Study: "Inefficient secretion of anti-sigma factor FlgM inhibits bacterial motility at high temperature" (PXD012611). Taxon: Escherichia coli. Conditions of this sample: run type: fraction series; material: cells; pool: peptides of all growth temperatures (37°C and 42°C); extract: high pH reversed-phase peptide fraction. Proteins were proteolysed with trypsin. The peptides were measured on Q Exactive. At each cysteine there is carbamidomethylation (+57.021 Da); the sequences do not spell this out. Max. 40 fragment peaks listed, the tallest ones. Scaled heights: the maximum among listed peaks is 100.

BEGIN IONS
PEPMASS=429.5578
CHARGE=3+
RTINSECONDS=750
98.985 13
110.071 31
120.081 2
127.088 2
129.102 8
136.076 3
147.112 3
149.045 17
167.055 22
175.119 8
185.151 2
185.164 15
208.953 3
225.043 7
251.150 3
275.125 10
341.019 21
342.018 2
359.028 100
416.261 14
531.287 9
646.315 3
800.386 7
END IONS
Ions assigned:
175.119 y(1) +R
416.261 y(4) +AAV
531.287 y(5) +N[+0.9840]
646.315 y(6) +D
800.386 y(8) +GP
185.164 a(2)
110.071 Imm-H
Peptide call: VLHHGPDN[+0.9840]AAVR 0.90
Elemental formula: C55H87N19O17
Calculated mass: 1285.6527 Da
Protein: Glutamyl-Q tRNA(Asp) synthetase (gluQ, Q8X909)
Species: Escherichia coli
Stretches of unproven order: V1-H4, G5-P6, A9-V11